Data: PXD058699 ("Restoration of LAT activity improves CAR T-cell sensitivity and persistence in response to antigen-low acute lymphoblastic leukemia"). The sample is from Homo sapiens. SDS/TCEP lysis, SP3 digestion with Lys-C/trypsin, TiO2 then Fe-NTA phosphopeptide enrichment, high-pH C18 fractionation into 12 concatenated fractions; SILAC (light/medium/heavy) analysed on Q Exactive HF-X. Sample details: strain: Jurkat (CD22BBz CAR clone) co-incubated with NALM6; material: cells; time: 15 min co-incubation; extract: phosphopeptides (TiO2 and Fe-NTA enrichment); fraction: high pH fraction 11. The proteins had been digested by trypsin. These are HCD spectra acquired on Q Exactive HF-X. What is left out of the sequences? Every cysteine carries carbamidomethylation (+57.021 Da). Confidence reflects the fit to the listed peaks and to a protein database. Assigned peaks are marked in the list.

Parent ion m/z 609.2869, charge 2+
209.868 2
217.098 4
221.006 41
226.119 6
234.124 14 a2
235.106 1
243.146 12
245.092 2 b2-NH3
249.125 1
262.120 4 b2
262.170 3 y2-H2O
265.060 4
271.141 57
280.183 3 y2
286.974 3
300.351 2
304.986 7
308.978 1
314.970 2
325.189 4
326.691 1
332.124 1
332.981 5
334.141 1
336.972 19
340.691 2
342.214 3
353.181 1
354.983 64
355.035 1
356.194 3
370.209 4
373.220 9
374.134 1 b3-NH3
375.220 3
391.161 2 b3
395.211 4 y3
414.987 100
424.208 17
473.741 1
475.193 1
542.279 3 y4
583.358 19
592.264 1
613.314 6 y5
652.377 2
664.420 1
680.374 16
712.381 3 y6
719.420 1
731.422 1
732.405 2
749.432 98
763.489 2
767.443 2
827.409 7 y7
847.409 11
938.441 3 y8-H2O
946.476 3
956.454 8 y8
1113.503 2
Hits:
* NFEDVAFDEK(+4.03) (prob. 90%)
Matched intensity: 10%
Cleavages seen: 7 of 9
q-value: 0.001
From protein: Protein disulfide-isomerase (P4HB, P07237)
Position in protein: 376-385
Organism: Homo sapiens
Neutral mass: 1216.559 Da